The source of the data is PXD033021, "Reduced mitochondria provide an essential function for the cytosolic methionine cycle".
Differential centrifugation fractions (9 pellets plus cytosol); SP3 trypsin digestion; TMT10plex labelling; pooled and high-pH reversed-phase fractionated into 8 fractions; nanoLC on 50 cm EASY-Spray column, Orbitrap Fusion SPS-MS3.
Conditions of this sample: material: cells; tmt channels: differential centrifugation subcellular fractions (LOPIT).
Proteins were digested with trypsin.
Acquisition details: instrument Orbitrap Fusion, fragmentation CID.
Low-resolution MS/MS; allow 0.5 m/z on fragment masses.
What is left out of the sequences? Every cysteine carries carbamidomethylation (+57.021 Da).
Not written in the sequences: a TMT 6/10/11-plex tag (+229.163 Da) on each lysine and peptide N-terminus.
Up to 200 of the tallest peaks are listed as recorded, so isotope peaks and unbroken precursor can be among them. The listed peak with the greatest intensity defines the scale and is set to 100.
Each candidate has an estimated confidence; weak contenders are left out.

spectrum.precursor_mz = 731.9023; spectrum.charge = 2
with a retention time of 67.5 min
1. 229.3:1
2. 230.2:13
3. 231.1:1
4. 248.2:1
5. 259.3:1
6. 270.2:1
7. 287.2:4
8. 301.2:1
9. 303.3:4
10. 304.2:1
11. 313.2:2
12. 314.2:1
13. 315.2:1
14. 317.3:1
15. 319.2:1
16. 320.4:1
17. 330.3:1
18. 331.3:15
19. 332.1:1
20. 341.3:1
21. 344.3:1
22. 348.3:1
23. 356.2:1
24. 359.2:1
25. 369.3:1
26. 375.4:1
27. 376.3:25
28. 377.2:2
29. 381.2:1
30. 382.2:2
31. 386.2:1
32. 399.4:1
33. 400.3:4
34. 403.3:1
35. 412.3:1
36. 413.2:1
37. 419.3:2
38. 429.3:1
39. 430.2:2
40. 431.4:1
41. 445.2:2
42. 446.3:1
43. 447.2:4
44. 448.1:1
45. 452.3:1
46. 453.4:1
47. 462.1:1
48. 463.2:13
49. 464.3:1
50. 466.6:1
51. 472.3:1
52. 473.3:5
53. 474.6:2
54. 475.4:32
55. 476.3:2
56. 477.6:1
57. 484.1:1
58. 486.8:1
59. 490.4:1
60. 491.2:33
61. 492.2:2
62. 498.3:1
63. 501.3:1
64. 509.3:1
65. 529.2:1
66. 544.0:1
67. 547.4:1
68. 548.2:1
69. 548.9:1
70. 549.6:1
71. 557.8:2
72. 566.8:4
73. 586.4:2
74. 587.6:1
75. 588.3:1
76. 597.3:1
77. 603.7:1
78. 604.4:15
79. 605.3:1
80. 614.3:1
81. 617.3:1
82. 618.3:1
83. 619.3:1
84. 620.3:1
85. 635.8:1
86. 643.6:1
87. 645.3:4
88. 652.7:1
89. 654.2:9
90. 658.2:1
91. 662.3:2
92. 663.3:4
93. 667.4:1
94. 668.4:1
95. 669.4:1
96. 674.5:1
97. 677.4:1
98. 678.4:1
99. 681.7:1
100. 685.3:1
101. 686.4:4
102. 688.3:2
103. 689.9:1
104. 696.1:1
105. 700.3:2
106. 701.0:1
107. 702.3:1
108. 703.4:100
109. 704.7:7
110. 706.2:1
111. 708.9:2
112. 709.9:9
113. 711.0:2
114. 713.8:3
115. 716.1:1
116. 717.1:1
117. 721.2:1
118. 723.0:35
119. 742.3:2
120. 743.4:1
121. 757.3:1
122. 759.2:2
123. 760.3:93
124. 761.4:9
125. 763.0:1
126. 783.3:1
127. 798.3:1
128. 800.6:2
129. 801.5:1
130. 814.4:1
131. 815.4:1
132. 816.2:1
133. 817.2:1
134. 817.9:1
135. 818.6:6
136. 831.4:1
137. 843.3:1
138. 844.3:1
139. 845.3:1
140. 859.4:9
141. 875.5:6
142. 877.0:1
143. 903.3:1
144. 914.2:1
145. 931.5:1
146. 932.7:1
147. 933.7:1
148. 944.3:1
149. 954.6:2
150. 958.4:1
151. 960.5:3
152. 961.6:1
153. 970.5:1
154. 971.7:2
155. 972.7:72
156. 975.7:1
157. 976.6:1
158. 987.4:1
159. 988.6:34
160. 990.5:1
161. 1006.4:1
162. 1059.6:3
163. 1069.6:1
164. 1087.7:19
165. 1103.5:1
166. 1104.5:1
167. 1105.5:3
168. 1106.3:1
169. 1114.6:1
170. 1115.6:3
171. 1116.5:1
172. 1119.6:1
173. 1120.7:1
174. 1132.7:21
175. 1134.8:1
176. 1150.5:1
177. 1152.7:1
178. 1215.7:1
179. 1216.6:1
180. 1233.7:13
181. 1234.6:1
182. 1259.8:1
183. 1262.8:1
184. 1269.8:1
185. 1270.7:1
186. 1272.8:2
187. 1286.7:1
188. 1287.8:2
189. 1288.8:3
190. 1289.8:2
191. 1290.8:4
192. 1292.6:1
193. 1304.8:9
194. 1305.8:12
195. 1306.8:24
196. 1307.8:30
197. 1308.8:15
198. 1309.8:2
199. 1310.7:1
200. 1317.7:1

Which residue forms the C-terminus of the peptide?
K (lysine).

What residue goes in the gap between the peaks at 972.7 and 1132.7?
Gap: 160.0 | Match: cysteine (C) with carbamidomethylation | Residue mass: 160.0

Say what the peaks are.
376.3: y1
475.4: y2
604.4: y3
703.4: y4
818.6: y5
875.5: y6
972.7: y7
1132.7: y8
566.8: y8^2+
331.3: b1
491.2: b2
645.3: b4
760.3: b5
859.4: b6
988.6: b7
1087.7: b8
586.4: y3-H2O
686.4: y4-NH3
800.6: y5-H2O
1115.6: y8-NH3
473.3: b2-H2O
742.3: b5-H2O
303.3: a1
463.2: a2
960.5: a7
1059.6: a8
723.0: precursor-H2O^2+
377.2: y1 iso1
476.3: y2 iso1
492.2: b2 iso1
587.6: y3-H2O iso1
605.3: y3 iso1
743.4: b5-H2O iso1
761.4: b5 iso1
801.5: y5-H2O iso1
1116.5: y8-NH3 iso1

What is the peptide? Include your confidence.
TCPGDVEVK (0.99)

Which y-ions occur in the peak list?
y1, y2, y3, y4, y5, y6, y7 and y8.

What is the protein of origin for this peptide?
Adenylate kinase (PAPYR_6951, A0ABQ8UE67), residues 204 to 212.